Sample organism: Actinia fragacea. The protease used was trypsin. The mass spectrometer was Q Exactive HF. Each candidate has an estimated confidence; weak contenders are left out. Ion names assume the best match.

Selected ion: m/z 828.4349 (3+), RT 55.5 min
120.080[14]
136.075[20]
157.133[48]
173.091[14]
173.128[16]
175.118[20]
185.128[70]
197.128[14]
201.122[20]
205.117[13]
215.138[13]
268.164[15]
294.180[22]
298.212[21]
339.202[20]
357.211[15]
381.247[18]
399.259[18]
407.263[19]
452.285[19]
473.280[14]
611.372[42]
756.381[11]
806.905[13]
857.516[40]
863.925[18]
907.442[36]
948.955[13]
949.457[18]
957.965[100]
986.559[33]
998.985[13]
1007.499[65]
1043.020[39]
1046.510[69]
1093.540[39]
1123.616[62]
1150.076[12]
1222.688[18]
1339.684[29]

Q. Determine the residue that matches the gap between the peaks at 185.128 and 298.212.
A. The two peaks differ by 113.084; this matches leucine or isoleucine (L/I), residue mass 113.084.

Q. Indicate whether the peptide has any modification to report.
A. Yes, carbamidomethylation on C11.

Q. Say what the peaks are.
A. y1+ = 175.118; y4+ = 473.280; y8+ = 857.516; y9+ = 986.559; y10+ = 1123.616; y11+ = 1222.688; y13++ = 756.381; y14++ = 806.905; y15++ = 863.925; y16++ = 907.442; y17++ = 957.965; y18++ = 1007.499; y19++ = 1043.020; y20++ = 1093.540; y21++ = 1150.076; b2+ = 185.128; b3+ = 298.212; b4+ = 399.259; b18++ = 949.457; y17-H2O++ = 948.955; y18-NH3++ = 998.985; b4-H2O+ = 381.247; b5-H2O+ = 452.285; a2+ = 157.133; internal TA = 173.091; internal VT-CO = 173.128; internal LT-H2O = 197.128; internal VT = 201.122; internal LT = 215.138

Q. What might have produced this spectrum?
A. ALLTAVTSNTC[Carbamidomethyl]EVHEGTLLQAVR
ID confidence: 0.99

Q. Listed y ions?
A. y1, y4, y8, y9, y10, y11, y13, y14, y15, y16, y17, y18, y19, y20 and y21.

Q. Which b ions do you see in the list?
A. b2, b3, b4 and b18.

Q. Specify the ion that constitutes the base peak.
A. It is y17++ at m/z 957.965: the last 17 residues (TSNTCEVHEGTLLQAVR), charge 2+.

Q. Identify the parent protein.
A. Brefeldin A-inhibited guanine nucleotide-exchange protein 1-like (LOC116287893, A0A6P8H241, Actinia tenebrosa), residues 151 to 173.